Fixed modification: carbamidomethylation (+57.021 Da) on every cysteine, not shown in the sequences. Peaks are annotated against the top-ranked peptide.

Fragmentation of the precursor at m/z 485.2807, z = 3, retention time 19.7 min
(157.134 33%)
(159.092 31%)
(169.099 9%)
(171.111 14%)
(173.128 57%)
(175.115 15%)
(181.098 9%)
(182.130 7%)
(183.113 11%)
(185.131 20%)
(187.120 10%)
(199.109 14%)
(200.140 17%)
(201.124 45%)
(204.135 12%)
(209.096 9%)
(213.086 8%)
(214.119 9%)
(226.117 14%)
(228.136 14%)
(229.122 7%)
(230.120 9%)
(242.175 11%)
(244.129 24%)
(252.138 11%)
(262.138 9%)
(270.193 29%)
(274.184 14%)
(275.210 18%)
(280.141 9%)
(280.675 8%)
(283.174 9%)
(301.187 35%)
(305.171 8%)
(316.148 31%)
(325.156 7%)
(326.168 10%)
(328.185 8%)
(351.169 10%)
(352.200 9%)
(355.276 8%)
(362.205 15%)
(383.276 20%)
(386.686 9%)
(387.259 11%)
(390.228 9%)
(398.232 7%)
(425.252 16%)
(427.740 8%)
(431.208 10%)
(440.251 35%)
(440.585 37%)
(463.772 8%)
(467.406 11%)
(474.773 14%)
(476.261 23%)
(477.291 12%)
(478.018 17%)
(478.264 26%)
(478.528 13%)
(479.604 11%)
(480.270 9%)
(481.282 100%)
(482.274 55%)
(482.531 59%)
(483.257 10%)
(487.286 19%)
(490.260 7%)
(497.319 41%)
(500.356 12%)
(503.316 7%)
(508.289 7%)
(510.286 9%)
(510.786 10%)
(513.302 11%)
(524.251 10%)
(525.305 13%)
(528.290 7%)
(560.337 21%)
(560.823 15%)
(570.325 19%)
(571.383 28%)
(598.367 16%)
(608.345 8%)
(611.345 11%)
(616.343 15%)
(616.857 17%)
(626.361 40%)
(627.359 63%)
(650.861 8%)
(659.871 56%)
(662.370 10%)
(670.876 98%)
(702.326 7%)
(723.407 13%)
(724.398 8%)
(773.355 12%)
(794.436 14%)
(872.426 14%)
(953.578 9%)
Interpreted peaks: a2 = 173.128, b2-18 = 183.113, b2 = 201.124, y2 = 204.135, y5-18(2+) = 228.136, y3 = 301.187, internal-LDV = 328.185, y9(2+) = 463.772, prec-17(3+) = 479.604, b9-18(2+) = 482.274, b5-18 = 510.286, y10(2+) = 513.302, y6 = 570.325, b12-18(2+) = 616.857, y12(2+) = 627.359, y13-17(2+) = 662.370, y13(2+) = 670.876
Candidates, best first:
#1 ISLDVLDKPATPGK, probability 98%
PTMs: none
Mass error: +1.0 ppm
Cleavages seen: 7 of 13
Precursor neutral mass: 1452.820 Da

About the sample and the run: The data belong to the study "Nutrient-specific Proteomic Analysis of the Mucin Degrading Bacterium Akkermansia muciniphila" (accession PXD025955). Taxonomy: Akkermansia muciniphila ATCC BAA-835. Whole-cell proteins separated by SDS-PAGE, in-gel reduced, alkylated and trypsin digested; nano-LC-MS/MS on nanoACQUITY UPLC with LTQ Orbitrap XL or Eksigent nanoLC-2D with LTQ XL. Sample details: strain: ATCC BAA-835; material: whole cells. enzyme=trypsin.